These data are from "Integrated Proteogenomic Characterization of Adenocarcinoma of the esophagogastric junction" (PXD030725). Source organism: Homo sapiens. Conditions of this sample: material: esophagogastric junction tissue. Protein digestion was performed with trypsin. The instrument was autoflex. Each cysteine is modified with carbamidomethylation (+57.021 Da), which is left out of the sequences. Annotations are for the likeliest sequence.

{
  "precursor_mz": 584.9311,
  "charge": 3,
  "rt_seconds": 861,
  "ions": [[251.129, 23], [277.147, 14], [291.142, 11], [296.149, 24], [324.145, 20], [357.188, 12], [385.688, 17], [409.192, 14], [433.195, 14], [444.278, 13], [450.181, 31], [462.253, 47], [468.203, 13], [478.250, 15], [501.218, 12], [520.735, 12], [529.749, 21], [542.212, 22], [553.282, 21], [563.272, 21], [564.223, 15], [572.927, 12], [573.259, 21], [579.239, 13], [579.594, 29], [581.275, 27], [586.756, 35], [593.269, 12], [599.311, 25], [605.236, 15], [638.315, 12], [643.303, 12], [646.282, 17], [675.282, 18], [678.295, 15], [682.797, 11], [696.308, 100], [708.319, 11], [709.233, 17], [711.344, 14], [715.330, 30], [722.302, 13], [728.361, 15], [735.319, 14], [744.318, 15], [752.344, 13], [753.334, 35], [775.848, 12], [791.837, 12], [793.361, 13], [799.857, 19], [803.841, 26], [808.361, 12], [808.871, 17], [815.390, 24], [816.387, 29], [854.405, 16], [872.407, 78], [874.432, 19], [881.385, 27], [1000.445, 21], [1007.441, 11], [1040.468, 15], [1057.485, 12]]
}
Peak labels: 462.253 y4; 599.311 y5 +H; 728.361 y6 +E; 815.390 y7 +S; 872.407 y8 +G; 1057.485 y10 +GQ; 586.756 y11 2+ +D; 643.303 y12 2+ +L; 715.330 y14 2+ +GS; 808.361 y15 2+ +W; 324.145 b2 +HW; 468.203 b4 +GS; 581.275 b5 +L; 291.142 b5 2+; 696.308 b6 +D; 753.334 b7 +G; 881.385 b8 +Q; 646.282 b12 2+; 803.841 b15 2+ +TVD; 711.344 y6-NH3; 854.405 y8-H2O; 1040.468 y10-NH3; 520.735 y10-NH3 2+; 799.857 y15-NH3 2+; 450.181 b4-H2O; 563.272 b5-H2O; 678.295 b6-H2O; 735.319 b7-H2O; 1007.441 b10-H2O; 296.149 a2; 553.282 a5
Best candidate: HWGSLDGQGSEHTVDK, very strong
Mods: none; Calculated monoisotopic mass: 1751.7863 Da; Mass error: -8.5 ppm; Matched intensity: 60%; Bonds covered: 12 of 15; Protein: Carbonic anhydrase 2 (CA2, P00918); Measured neutral mass: 1751.771 Da; Order taken from the database: G3-S4, T13-D15